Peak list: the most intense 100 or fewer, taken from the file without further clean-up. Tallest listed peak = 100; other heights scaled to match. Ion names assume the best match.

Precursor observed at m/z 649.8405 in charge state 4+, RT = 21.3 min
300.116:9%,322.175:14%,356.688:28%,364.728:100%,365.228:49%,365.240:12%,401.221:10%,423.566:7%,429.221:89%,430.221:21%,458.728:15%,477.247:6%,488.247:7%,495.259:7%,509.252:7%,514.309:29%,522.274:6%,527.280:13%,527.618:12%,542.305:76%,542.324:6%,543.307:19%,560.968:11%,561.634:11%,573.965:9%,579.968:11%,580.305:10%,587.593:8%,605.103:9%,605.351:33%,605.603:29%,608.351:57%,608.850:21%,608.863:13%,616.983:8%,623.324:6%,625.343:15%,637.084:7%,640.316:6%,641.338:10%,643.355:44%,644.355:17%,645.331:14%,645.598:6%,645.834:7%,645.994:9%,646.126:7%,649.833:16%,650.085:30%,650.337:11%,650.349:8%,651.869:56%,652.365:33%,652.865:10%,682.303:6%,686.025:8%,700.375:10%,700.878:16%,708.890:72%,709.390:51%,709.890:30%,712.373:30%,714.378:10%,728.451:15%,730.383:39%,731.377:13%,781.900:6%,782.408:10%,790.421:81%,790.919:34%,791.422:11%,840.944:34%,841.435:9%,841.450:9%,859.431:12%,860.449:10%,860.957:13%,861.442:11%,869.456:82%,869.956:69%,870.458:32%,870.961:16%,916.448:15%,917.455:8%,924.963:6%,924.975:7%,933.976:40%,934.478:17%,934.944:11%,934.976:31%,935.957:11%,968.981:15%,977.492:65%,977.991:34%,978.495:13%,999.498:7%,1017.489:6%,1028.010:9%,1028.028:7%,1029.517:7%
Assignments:
b7-18^2+ 356.69
y6^2+ 364.73
y6^2+ isotope 365.23
b4 429.22
b4 isotope 430.22
b9^2+ 458.73
int PFKD 488.25
b10^2+ 509.25
a5 514.31
y13^3+ 527.28
y13^3+ isotope 527.62
b5 542.31
b5 isotope 543.31
y14^3+ 560.97
y15^3+ 579.97
y15^3+ isotope 580.31
y10^2+ 608.35
y10^2+ isotope 608.85
b6-18 625.34
b6 643.36
b6 isotope 644.36
p-18^4+ 645.33
p^4+ 649.83
p^4+ isotope 650.09
p^4+ 2nd isotope 650.34
y11^2+ 651.87
y11^2+ isotope 652.37
y11^2+ 2nd isotope 652.87
y12-17^2+ 700.38
y12-17^2+ isotope 700.88
y12^2+ 708.89
y12^2+ isotope 709.39
y12^2+ 2nd isotope 709.89
b7-18 712.37
y6 728.45
b7 730.38
y13-17^2+ 781.90
y13-17^2+ isotope 782.41
y13^2+ 790.42
y13^2+ isotope 790.92
y13^2+ 2nd isotope 791.42
y14^2+ 840.94
y14^2+ isotope 841.45
b8 859.43
y15-18^2+ 860.45
y15-18^2+ isotope 860.96
y15^2+ 869.46
y15^2+ isotope 869.96
y15^2+ 2nd isotope 870.46
y15^2+ 3rd isotope 870.96
b9 916.45
b9 isotope 917.46
y16-18^2+ 924.98
y16^2+ 933.98
y16^2+ isotope 934.48
b17^2+ 934.94
y16^2+ 2nd isotope 934.98
y17-17^2+ 968.98
y17^2+ 977.49
y17^2+ isotope 977.99
y17^2+ 2nd isotope 978.50
b10 1017.49
y18^2+ 1028.01
Putative peptide: RTGNITSEGTYNSPFKDVRQRLG (99%)
Modifications: none
Chemical formula: C110H178N36O37
Calculated mass: 2595.3154 Da
Precursor error: +6.7 ppm
Explained intensity: 83%
Backbone bonds with an ion: 11 of 22
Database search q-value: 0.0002
Taxon: Mus musculus
Neutral mass: 2595.333 Da

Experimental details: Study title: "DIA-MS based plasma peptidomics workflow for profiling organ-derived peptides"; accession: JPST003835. Sample organism: Mus musculus. No protease digestion was performed before the peptides were measured. Measured on timsTOF HT.